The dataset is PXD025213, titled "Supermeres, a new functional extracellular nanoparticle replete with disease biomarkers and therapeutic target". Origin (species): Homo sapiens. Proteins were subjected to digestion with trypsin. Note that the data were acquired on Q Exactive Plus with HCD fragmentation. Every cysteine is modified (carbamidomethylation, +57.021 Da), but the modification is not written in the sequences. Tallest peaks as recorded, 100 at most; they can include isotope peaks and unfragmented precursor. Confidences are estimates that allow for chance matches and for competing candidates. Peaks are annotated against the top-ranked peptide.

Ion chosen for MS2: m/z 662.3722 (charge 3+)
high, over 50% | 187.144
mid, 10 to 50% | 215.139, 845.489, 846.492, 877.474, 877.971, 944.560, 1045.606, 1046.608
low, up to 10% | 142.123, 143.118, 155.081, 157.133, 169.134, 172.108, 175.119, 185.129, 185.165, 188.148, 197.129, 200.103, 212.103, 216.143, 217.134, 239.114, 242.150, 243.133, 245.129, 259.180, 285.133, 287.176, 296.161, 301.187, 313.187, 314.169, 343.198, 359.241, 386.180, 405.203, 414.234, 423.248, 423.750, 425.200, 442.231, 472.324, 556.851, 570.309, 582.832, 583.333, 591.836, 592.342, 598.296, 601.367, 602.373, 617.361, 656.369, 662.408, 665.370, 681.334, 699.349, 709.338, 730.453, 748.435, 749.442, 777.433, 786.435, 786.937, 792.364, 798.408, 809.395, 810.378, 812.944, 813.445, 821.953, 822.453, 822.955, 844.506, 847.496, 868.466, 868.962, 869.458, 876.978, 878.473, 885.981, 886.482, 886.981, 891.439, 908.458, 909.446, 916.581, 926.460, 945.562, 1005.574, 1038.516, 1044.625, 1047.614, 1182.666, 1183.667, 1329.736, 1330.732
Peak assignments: 175.12 is y1 +R | 359.24 is y3 +LA | 472.32 is y4 +L | 601.37 is y5 +Q(+0.98) | 301.19 is y5++ | 748.44 is y6 +F | 845.49 is y7 +P | 423.25 is y7++ | 944.56 is y8 +V | 1045.61 is y9 +T | 1182.67 is y10 +H | 591.84 is y10++ | 1329.74 is y11 +F | 665.37 is y11++ | 786.44 is y13++ +LE | 821.95 is y14++ +A | 885.98 is y15++ +Q | 215.14 is b2 +TL | 343.20 is b3 +Q | 414.23 is b4 +A | 656.37 is b6 +LE | 582.83 is y10-H2O++ | 777.43 is y13-H2O++ | 812.94 is y14-H2O++ | 876.98 is y15-H2O++ | 877.47 is y15-NH3++ | 197.13 is b2-H2O | 187.14 is a2 | 157.13 is int(AL-CO) | 172.11 is int(QA-CO) | 185.13 is int(AL) | 200.10 is int(QA) | 217.13 is int(PF-CO) | 239.11 is int(HT) | 242.15 is int(LQ) | 243.13 is int(LE) | 245.13 is int(PF) | 285.13 is int(FH) | 296.16 is int(ALE-H2O) | 313.19 is int(LQA) | 314.17 is int(ALE) | 386.18 is int(FHT) | 442.23 is int(QALE) | 188.15 is a2 M+1 | 216.14 is b2 M+1 | 423.75 is y7++ M+1 | 583.33 is y10-H2O++ M+1 | 592.34 is y10++ M+1 | 602.37 is y5 M+1 | 749.44 is y6 M+1 | 786.94 is y13++ M+1 | 813.45 is y14-H2O++ M+1 | 822.45 is y14++ M+1 | 822.96 is y14++ M+2 | 846.49 is y7 M+1 | 847.50 is y7 M+2 | 877.97 is y15-NH3++ M+1 | 878.47 is y15-NH3++ M+2 | 886.48 is y15++ M+1 | 886.98 is y15++ M+2 | 945.56 is y8 M+1 | 1046.61 is y9 M+1 | 1047.61 is y9 M+2 | 1183.67 is y10 M+1 | 1330.73 is y11 M+1
Call: TLQALEFHTVPFQ(+0.98)LLAR
How sure: 0.99
Mods: deamidation on Q13 | Chemical formula: C93H145N23O25 | Calculated monoisotopic mass: 1984.0782 Da | Precursor error: +8.3 ppm | Matched intensity: 83% | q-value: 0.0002 | Protein's organism: Homo sapiens